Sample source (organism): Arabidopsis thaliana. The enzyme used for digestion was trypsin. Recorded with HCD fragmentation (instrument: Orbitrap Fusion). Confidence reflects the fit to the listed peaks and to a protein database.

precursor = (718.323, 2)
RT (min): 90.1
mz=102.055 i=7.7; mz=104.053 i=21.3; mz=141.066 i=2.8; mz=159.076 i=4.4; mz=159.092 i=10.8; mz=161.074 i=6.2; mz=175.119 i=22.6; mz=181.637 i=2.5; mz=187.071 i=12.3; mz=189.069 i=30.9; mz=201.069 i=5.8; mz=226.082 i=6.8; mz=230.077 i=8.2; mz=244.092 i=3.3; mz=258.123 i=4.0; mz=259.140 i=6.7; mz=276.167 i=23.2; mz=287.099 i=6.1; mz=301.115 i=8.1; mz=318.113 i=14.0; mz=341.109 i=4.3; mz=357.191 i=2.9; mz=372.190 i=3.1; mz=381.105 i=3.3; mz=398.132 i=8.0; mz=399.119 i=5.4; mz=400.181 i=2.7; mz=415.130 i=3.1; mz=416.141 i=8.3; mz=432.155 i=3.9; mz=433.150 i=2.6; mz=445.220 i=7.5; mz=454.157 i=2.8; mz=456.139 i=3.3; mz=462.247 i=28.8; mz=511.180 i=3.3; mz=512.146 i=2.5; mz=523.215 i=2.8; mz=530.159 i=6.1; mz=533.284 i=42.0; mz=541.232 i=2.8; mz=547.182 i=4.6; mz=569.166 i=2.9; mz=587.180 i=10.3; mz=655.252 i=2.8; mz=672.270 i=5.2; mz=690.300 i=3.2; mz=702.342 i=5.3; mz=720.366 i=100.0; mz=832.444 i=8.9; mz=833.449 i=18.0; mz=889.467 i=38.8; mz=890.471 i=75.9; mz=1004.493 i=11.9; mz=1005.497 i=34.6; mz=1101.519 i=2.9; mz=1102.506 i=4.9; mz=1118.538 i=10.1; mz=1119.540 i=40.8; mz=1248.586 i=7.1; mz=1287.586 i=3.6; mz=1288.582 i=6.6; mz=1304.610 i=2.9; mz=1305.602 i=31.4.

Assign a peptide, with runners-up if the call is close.
MGENDGIWAWTR (confidence 0.99)

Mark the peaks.
Imm-E at 102.055; Imm-M at 104.053; GE-28 internal at 159.076; Imm-W at 159.092; a2 at 161.074; y1 at 175.119; GE internal at 187.071; b2 at 189.069; EN-18 internal at 226.082; ND internal at 230.077; EN internal at 244.092; WA internal at 258.123; y2-17 at 259.140; y2 at 276.167; NDG internal at 287.099; GEN internal at 301.115; b3 at 318.113; GIW internal at 357.191; NDGI internal at 400.181; b4-17 at 415.130; GEND internal at 416.141; b4 at 432.155; y3-17 at 445.220; y3 at 462.247; b5-17 at 530.159; y4 at 533.284; b5 at 547.182; b6-17 at 587.180; y5-17 at 702.342; y6 at 832.444; y7 at 889.467; y8 at 1004.493; y9-17 at 1101.519; y9 at 1118.538; y11-17 at 1287.586; y11 at 1304.610

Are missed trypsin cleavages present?
Missed cleavages: none.

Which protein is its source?
Serine/threonine-protein phosphatase BSL1 (BSL1, Q8L7U5), residues 670 to 681 (shared; other genes: 2).

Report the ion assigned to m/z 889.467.
m/z 889.467 is identified as y7, representing the last 7 residues (GIWAWTR), charge 1+.

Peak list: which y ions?
y1, y2, y3, y4, y6, y7, y8, y9 and y11.